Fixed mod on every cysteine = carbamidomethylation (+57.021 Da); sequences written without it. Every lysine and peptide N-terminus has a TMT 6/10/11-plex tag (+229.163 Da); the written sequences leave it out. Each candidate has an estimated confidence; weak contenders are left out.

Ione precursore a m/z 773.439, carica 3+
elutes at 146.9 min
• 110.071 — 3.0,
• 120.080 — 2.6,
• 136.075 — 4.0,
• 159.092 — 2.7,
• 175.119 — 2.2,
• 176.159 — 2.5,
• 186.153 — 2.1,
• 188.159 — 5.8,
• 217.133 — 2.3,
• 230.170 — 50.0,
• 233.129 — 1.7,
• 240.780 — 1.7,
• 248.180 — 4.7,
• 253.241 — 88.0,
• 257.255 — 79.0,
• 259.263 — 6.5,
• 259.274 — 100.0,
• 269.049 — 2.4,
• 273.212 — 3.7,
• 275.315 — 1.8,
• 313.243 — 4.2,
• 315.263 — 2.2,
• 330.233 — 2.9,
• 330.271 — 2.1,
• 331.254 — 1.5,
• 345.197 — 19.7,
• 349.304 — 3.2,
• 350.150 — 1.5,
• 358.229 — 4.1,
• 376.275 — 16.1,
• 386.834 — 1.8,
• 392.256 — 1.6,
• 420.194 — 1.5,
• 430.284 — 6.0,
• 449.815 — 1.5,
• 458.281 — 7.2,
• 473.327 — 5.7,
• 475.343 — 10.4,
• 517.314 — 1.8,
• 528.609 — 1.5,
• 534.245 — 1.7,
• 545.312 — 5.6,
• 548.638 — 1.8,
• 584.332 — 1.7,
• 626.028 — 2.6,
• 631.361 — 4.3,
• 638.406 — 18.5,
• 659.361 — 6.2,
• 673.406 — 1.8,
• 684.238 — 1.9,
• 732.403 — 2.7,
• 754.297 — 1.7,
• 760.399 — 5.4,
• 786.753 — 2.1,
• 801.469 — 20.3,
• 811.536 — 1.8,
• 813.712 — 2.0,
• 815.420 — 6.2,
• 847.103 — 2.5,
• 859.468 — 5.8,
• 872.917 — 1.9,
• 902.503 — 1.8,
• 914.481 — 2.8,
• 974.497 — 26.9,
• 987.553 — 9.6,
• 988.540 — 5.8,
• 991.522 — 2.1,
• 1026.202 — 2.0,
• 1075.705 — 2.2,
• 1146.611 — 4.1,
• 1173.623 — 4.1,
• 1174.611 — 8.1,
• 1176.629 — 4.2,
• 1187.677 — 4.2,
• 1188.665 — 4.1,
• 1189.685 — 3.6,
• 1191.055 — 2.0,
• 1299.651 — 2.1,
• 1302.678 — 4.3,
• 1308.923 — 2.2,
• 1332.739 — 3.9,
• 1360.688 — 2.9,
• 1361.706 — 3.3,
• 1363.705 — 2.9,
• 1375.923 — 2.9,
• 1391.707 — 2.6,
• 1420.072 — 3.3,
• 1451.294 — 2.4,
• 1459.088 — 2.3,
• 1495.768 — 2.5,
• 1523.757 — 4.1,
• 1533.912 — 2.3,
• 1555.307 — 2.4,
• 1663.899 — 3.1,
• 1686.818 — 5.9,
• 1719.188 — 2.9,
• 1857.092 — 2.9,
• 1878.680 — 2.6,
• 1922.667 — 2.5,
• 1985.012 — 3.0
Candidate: DISNTVDKWYYVK (confident)
Calculated monoisotopic mass: 2317.2927 Da; Share of listed intensity explained: 31%; Bond coverage: 12 of 12; Observed mass: 2317.295 Da
Interpreted peaks: y1 376.275, y2 475.343, y3 638.406, y4 801.469, y5 987.553, b1 345.197, b2 458.281, b3 545.312, b4 659.361, b5 760.399, b6 859.468, b7 974.497, a2 430.284, a3 517.314, a4 631.361, a5 732.403, int(TVDK) 673.406, imm(Y) 136.075, imm(W) 159.092, cleaved tag 230.170

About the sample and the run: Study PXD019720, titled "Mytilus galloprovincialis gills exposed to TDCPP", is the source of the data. The sample originates from Mytilus galloprovincialis. Conditions of this sample: run type: fraction series; material: gills; mixed conditions: control, solvent control (acetone) and TDCPP 10 µg/L at 7 and 28 days; extract: high pH reversed-phase peptide fraction; fraction: fraction 7. The digestion used trypsin. The measurements were made on LTQ Orbitrap Elite.